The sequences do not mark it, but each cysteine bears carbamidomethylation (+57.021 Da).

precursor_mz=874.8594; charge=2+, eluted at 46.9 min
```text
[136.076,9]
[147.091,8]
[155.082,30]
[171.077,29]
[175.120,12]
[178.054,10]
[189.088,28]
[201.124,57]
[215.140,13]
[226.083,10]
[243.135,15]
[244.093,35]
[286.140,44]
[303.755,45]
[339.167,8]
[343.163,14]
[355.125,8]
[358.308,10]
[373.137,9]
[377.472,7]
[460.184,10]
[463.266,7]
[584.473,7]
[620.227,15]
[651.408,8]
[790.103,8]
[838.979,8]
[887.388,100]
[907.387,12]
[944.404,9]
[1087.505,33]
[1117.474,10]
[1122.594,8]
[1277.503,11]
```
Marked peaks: y1 +R (175.120) | y5 (620.227) | y8 +PGI (887.388) | y10 +ET (1117.474) | y11 +C (1277.503) | b3 +DIN (343.163) | a2 (201.124)
Candidate: DINECETPGICMN(-nh3)GR, low
Neutral mass: 1747.704 Da

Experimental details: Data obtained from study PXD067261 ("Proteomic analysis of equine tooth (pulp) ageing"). Species: Equus caballus. Sample conditions: material: dental pulp of cheek tooth; extract: guanidine hydrochloride extract. Digestion enzyme: trypsin. The instrument in this experiment was Q Exactive HF.